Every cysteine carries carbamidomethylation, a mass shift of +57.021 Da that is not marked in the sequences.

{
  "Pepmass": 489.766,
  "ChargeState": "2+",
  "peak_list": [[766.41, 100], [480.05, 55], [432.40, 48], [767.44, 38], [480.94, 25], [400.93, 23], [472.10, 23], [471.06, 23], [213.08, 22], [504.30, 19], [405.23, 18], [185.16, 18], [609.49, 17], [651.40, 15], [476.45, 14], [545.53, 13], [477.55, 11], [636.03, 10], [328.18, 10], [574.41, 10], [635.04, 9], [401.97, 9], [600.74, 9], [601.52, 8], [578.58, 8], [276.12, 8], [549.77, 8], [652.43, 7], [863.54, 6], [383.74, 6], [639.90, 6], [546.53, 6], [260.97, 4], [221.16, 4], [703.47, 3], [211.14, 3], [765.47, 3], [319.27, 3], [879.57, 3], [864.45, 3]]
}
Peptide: VLDFVETR
Conf.: 0.99
Competing matches: none in contention
Modified residues: none
Calculated monoisotopic mass: 977.5182 Da
Matched intensity: 44%
Backbone bonds with an ion: 6 of 7
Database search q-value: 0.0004
Measured neutral mass: 977.517 Da
Peak assignments:
- 766.41: y6
- 767.44: y6 iso1
- 213.08: b2
- 504.30: y4
- 405.23: y3
- 185.16: a2
- 651.40: y5
- 328.18: b3
- 574.41: b5
- 276.12: y2
- 652.43: y5 iso1
- 383.74: y6++
- 703.47: b6
- 879.57: y7

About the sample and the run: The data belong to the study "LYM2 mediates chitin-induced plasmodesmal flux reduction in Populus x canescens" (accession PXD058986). Organism(s): Populus tremula x Populus alba. Experimental condition: strain: INRA 717-1B4; material: leaf; extract: chitin bead affinity pull-down, SDS-PAGE gel slice in-gel tryptic digest. Digestion was done with trypsin. Recorded on LTQ Orbitrap Velos. Fragments were measured at unit resolution, so match them within 0.5 m/z.